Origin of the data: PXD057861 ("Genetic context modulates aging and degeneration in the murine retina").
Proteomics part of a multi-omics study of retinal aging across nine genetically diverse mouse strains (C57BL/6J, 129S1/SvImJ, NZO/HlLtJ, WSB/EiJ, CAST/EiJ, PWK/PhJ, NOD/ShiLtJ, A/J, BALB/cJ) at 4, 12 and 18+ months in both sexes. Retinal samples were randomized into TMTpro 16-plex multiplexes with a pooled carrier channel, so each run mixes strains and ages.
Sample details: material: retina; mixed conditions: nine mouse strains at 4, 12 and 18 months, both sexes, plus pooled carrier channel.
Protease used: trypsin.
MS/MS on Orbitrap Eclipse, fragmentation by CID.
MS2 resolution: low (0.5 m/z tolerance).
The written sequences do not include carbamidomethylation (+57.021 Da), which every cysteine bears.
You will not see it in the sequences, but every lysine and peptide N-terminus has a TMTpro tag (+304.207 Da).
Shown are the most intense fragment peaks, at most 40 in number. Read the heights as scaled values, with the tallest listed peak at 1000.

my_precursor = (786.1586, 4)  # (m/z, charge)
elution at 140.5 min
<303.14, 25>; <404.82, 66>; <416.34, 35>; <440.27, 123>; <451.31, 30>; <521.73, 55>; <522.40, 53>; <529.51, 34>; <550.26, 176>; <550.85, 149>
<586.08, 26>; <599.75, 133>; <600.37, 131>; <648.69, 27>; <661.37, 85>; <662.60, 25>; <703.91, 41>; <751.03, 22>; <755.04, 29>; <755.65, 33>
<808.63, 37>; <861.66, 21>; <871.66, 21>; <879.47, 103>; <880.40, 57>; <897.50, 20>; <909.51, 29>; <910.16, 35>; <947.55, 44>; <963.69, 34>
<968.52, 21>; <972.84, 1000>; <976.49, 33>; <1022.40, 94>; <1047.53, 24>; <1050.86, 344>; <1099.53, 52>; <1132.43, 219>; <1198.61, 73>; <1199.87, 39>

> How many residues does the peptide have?
A total of 25 residues.

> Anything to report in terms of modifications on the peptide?
No reportable modification.

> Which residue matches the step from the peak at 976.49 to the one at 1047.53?
The residue mass of alanine (A) is 71.04, which matches the gap of 71.04.

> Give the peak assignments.
- 303.14: y(2)
- 416.34: y(3)
- 600.37: y(5)
- 976.49: y(8)
- 1047.53: y(9)
- 972.84: y(17)²⁺
- 1022.40: y(18)²⁺
- 1050.86: y(19)²⁺
- 1132.43: y(20)²⁺
- 661.37: b(3)
- 879.47: b(5)
- 440.27: b(5)²⁺
- 1099.53: b(7)
- 550.26: b(7)²⁺
- 1198.61: b(8)
- 599.75: b(8)²⁺
- 880.40: b(5) 13C

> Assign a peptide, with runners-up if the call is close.
VEQFAYGVPDLELTDIACSEALLQR (prob. 0.99)